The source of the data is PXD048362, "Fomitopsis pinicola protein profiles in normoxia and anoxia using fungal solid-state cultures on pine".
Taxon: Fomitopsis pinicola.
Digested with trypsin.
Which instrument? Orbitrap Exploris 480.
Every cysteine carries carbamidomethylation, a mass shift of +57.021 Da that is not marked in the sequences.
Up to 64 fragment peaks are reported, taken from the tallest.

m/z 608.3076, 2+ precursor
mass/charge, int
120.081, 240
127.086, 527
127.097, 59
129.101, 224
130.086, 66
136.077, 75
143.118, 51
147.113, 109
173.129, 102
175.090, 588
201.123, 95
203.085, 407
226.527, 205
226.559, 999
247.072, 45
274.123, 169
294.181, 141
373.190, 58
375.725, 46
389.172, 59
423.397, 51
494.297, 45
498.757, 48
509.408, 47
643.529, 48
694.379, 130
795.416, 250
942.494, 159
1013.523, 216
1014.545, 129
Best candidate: AMAFTAESIFK
Conf.: 99%
Theoretical neutral mass: 1214.6005 Da | Precursor error: +0.1 ppm | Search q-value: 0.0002 | From protein: Eukaryotic translation initiation factor 3 subunit C (NIP1, S8FND6) | Neutral mass: 1214.601 Da
Labelled peaks: {"120.081": "F immonium", "129.101": "y_1-H2O", "130.086": "y_1-NH3", "147.113": "y_1", "173.129": "int SI-CO", "175.090": "a_2", "201.123": "int SI", "203.085": "b_2", "274.123": "b_3", "294.181": "y_2", "494.297": "y_4", "498.757": "y_9-NH3 2+", "694.379": "y_6", "942.494": "y_8", "1013.523": "y_9"}